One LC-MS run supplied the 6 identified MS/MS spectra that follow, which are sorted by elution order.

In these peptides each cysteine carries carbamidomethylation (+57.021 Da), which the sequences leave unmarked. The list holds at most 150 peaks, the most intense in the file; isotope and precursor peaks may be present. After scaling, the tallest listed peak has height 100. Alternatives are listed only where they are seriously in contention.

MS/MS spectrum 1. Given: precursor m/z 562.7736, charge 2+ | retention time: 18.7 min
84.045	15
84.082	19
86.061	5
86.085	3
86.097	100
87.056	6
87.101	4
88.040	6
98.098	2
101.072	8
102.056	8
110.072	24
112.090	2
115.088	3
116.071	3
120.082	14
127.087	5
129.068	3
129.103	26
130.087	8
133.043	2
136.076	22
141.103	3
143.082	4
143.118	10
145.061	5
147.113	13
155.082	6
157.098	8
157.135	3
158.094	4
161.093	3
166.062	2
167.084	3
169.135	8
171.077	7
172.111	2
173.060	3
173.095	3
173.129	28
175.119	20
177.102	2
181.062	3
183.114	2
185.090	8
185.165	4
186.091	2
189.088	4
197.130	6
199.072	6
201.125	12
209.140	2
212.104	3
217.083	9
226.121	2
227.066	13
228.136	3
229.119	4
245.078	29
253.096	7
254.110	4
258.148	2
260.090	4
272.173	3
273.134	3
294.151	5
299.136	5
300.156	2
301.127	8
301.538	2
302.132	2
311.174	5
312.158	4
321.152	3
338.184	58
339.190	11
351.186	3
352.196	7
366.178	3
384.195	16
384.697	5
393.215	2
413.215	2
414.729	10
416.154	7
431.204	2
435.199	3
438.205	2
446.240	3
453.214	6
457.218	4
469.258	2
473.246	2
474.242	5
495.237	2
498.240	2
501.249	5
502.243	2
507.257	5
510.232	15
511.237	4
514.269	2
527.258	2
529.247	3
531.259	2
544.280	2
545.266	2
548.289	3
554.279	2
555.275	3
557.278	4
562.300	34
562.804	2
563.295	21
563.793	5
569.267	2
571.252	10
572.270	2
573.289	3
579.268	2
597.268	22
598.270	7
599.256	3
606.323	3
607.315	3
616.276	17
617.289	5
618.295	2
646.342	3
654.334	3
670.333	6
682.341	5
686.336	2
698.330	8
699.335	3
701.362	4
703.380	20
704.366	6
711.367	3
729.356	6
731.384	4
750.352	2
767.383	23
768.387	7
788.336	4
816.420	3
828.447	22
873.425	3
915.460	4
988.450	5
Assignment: EDIPVNYM[Oxidation]K - very high, 99%
Elemental formula: C49H77N11O17S
Monoisotopic mass: 1123.5220 Da
Peak annotations: y1+ +K 147.113; y2+ +M[Oxidation] 294.151; y3+ +Y 457.218; y4+ +N 571.252; y5+ +V 670.333; y6+ +P 767.383; y6++ 384.195; b2+ +ED 245.078; b5+ +IPV 554.279; y1-H2O+ 129.103; y1-NH3+ 130.087; y3-CH4SO+ 393.215; y4-CH4SO+ 507.257; y6-CH4SO+ 703.380; y6-NH3+ 750.352; y6-CH4SO++ 352.196; b2-H2O+ 227.066; a1+ 102.056; a2+ 217.083; int(PVN) 311.174; int(PVNY) 474.242; immonium E-H2O 84.045; immonium K-NH3 84.082; immonium L/I 86.097; immonium N 87.056; immonium D 88.040; immonium Y 136.076; immonium L/I iso1 87.101; y6++ iso1 384.697; y6+ iso1 768.387
Likely also present: SLYHDISGDTSGDYR, charge 3, m/z 562.59; its peaks: y1+ 175.119; b2+ 201.125; y2+ 338.184; y3+ 453.214; b4+ 501.249; y4+ 510.232; y5+ 597.268; b5+ 616.276; b9+ 988.450

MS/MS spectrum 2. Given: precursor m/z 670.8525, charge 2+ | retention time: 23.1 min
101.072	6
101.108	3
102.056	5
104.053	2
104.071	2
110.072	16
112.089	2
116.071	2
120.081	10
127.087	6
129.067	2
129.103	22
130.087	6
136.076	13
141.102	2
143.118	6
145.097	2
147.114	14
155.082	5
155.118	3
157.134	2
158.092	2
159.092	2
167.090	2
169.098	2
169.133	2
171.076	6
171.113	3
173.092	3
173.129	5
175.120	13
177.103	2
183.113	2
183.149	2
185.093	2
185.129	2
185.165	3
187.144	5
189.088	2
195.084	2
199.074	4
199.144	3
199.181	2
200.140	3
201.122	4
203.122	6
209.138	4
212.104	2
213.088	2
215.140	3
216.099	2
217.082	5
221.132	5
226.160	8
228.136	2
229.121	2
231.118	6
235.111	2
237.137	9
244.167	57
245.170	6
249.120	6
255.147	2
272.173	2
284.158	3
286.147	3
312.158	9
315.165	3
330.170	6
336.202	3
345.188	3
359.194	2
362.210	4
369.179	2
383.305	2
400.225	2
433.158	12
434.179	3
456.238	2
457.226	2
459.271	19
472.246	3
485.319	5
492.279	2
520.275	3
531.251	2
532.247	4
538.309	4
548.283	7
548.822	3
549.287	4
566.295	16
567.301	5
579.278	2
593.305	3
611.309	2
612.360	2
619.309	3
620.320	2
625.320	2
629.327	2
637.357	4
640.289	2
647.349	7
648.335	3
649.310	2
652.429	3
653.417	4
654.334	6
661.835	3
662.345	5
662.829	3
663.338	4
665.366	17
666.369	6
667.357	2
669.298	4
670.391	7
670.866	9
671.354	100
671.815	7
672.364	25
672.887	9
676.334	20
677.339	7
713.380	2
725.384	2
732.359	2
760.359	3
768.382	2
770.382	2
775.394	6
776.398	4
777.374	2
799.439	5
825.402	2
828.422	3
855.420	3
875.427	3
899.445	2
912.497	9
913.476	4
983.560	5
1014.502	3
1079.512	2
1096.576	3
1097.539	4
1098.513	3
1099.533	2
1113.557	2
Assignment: ESLVHVPGYDPK - very high, 99%
Elemental formula: C61H93N15O19
Monoisotopic mass: 1339.6772 Da
Peak annotations: y1+ +K 147.114; y2+ +P 244.167; y3+ +D 359.194; y5+ +GY 579.278; y6+ +P 676.334; y7+ +V 775.394; b2+ +ES 217.082; b3+ +L 330.170; b5+ +VH 566.295; b6+ +V 665.366; b10+ 1097.539; y1-H2O+ 129.103; y1-NH3+ 130.087; b2-H2O+ 199.074; b3-H2O+ 312.158; b5-H2O+ 548.283; b6-H2O+ 647.349; b10-H2O+ 1079.512; a1+ 102.056; a2+ 189.088; parent-H2O++ 661.835; parent-NH3++ 662.345; immonium K 101.108; immonium H 110.072; immonium Y 136.076; y2+ iso1 245.170; b5-H2O+ iso1 549.287; b5+ iso1 567.301; b6+ iso1 666.369; y6+ iso1 677.339; y7+ iso1 776.398

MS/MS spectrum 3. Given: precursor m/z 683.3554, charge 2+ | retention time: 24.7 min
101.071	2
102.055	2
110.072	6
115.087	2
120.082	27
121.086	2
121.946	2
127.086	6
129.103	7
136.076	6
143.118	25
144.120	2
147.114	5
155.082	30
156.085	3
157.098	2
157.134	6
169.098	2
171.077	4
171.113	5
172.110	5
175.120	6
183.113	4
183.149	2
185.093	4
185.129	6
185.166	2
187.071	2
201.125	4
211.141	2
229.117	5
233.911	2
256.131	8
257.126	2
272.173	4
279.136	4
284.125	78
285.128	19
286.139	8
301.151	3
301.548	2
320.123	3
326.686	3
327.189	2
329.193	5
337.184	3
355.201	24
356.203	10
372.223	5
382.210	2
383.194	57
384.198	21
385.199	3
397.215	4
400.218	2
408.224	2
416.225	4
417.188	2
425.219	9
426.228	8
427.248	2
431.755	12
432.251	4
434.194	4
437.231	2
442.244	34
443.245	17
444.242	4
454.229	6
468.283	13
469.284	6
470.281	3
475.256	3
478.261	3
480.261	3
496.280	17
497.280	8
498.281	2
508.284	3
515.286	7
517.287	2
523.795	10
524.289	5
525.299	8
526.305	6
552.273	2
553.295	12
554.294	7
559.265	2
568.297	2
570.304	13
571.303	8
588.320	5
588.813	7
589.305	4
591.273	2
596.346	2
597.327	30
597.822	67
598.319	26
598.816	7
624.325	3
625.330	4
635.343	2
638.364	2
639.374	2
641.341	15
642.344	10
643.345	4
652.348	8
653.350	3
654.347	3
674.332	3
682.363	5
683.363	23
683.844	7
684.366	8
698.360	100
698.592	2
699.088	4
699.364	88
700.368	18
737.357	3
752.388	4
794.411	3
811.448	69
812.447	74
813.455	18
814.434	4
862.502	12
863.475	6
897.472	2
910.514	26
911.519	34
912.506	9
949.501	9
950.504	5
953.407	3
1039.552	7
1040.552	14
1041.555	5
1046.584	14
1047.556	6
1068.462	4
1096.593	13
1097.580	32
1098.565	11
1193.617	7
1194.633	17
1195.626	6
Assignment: GDFPSPIHVSGPR - high, 90%
Elemental formula: C61H92N18O18
Monoisotopic mass: 1364.6837 Da
Peak annotations: y1+ +R 175.120; y2+ +P 272.173; y3+ +G 329.193; y4+ +S 416.225; y5+ +V 515.286; y6+ +H 652.348; y6++ 326.686; y8+ +PI 862.502; y8++ 431.755; y9++ +S 475.256; y10+ +P 1046.584; y10++ 523.795; y11++ +F 597.327; b3+ +GDF 320.123; y11-H2O++ 588.320; y11-NH3++ 588.813; parent-H2O++ 674.332; immonium H 110.072; immonium F 120.082; immonium F iso1 121.086; y6++ iso1 327.189; y6+ iso1 653.350

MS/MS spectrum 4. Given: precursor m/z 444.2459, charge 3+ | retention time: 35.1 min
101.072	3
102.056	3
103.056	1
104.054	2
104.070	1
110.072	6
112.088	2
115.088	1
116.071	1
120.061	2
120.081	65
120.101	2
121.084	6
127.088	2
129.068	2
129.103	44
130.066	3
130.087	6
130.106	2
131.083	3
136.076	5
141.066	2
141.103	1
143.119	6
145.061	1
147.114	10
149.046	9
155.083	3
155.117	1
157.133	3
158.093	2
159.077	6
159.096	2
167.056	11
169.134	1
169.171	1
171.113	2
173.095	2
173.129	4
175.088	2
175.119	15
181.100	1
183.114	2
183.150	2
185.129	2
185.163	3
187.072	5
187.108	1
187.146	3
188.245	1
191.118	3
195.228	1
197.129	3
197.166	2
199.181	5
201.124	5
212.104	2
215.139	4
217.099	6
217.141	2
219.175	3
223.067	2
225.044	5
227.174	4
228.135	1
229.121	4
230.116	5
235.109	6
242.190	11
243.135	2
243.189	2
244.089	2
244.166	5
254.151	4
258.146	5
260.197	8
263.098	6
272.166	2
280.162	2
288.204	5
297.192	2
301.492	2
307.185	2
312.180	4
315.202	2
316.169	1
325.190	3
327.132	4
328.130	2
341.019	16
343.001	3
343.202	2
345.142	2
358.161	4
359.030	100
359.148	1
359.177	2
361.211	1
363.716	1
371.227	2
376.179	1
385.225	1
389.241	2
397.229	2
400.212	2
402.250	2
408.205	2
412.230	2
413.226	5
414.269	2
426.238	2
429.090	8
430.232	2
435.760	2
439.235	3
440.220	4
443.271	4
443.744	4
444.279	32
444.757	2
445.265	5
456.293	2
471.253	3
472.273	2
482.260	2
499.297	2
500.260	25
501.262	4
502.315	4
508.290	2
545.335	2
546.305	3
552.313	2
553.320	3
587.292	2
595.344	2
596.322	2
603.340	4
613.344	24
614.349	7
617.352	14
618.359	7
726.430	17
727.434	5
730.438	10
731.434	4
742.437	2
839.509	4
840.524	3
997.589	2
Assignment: FDAGTLLLSTHR - very high, 99%
Elemental formula: C59H95N17O18
Monoisotopic mass: 1329.7041 Da
Peak annotations: y1+ +R 175.119; y2+ +H 312.180; y3+ +T 413.226; y4+ +S 500.260; y5+ +L 613.344; y6+ +L 726.430; y6++ 363.716; y7+ +L 839.509; y9+ +GT 997.589; y9++ 499.297; y1-NH3+ 158.093; y5-NH3+ 596.322; b6-H2O+ 587.292; a2+ 235.109; int(AGT-H2O) 212.104; int(AGT) 230.116; int(DAGT) 345.142; int(LSTH) 439.235; immonium H 110.072; immonium R-NH3 112.088; immonium F 120.081; immonium F iso1 121.084; y4+ iso1 501.262; y5+ iso1 614.349; y6+ iso1 727.434

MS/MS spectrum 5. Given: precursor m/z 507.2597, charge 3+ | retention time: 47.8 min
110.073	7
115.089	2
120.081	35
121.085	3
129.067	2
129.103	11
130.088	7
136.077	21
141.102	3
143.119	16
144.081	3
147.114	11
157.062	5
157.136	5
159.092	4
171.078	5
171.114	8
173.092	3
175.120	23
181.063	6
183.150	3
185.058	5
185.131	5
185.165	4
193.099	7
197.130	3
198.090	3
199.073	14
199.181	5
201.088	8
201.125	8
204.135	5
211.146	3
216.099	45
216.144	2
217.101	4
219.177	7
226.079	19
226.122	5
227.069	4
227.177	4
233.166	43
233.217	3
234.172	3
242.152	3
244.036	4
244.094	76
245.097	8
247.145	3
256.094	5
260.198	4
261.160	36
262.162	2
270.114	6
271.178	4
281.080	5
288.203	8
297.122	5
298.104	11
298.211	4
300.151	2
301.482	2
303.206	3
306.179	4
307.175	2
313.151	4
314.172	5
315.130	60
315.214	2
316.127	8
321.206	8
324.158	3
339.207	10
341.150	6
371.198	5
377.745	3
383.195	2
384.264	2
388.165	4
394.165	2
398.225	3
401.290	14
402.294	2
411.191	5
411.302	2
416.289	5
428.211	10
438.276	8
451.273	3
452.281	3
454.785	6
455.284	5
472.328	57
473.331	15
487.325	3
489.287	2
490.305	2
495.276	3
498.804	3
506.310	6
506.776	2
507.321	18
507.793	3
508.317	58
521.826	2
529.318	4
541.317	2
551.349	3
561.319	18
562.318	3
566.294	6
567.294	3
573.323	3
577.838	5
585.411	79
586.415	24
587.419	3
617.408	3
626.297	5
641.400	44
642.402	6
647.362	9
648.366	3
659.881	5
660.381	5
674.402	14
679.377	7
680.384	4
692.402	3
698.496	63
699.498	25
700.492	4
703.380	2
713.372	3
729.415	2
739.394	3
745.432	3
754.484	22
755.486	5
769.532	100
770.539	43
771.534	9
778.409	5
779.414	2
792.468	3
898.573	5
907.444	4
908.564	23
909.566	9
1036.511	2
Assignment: AVAEIEEMCNILK - high, 90%
Elemental formula: C64H110N16O22S2
Monoisotopic mass: 1518.7422 Da
Peak annotations: y1+ +K 147.114; y2+ +L 260.198; y4+ +NI 487.325; y5+ +C 647.362; y6+ +M 778.409; y7+ +E 907.444; b2+ +AV 171.114; b3+ +A 242.152; b4+ +E 371.198; y1-H2O+ 129.103; y1-NH3+ 130.088; y9-H2O++ 566.294; a2+ 143.119; y5+ iso1 648.366; y6+ iso1 779.414
Likely also present: NEALIALLR, charge 2, m/z 506.82; its peaks: y1+ 175.120; b2+ 244.094; y2+ 288.203; b3+ 315.130; y3+ 401.290; y4+ 472.328; y5+ 585.411; y6+ 698.496; y7+ 769.532; y8+ 898.573

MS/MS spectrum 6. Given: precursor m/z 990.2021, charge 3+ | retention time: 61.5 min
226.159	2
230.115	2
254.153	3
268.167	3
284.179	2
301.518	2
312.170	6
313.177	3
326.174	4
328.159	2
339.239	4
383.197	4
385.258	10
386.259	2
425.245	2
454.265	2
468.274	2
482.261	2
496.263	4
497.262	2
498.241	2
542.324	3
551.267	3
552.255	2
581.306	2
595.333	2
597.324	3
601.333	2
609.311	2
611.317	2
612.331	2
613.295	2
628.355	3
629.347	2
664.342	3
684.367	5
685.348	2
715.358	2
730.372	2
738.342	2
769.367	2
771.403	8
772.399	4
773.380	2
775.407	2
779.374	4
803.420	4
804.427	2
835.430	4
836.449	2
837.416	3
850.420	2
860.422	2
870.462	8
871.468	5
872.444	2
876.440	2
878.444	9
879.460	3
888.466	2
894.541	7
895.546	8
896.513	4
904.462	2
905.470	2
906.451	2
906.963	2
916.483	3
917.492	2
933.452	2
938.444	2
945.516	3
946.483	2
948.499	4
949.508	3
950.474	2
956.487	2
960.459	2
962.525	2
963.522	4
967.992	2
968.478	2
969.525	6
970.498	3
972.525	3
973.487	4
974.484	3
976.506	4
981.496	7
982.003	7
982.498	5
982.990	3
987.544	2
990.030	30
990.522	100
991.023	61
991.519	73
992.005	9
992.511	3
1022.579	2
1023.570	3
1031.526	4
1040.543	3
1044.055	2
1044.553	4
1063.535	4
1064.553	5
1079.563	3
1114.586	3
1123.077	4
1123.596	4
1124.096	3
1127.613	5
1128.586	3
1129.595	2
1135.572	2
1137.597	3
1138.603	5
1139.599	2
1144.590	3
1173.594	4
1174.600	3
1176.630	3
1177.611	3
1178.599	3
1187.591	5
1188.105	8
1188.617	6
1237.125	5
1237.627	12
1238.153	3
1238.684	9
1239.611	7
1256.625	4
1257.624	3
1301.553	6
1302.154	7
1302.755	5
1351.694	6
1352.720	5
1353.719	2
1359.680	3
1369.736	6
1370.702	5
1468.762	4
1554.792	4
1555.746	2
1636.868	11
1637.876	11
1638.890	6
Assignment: IGPVEVESALAEHPAVLESAVVSSPDPIR - very high, 99%
Elemental formula: C131H214N34O44
Monoisotopic mass: 2967.5553 Da
Peak annotations: y3+ +PIR 385.258; y5+ +PD 597.324; y6+ +S 684.367; y7+ +S 771.403; y8+ +V 870.462; y9+ +V 969.525; y11+ +SA 1127.613; y12+ +E 1256.625; y13+ +L 1369.736; y16+ +PAV 1636.868; y20++ 1044.055; y21++ +A 1079.563; y22++ +S 1123.077; y23++ +E 1187.591; y24++ +V 1237.125; b3+ +IGP 268.167; b6+ +VEV 595.333; b14++ 715.358; y4-H2O+ 482.261; y10-H2O+ 1022.579; y12-NH3+ 1239.611; y13-H2O+ 1351.694; y13-NH3+ 1352.720; y22-NH3++ 1114.586; y23-H2O++ 1178.599; b12-H2O+ 1177.611; y3+ iso1 386.259; y7+ iso1 772.399; y8+ iso1 871.468; y20++ iso1 1044.553; y24++ iso1 1237.627; y12+ iso1 1257.624; y13-NH3+ iso1 1353.719; y16+ iso1 1637.876; y16+ iso2 1638.890

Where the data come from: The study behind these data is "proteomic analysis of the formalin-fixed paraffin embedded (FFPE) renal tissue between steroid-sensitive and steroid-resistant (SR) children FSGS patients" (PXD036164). The sample under study is from Homo sapiens. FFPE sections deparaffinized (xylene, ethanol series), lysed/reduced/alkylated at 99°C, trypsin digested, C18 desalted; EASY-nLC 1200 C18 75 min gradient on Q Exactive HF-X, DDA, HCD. Experimental condition: material: kidney biopsy, formalin-fixed paraffin-embedded; clinical group: focal segmental glomerulosclerosis (children). Protease used: trypsin. The experiment used HCD for fragmentation.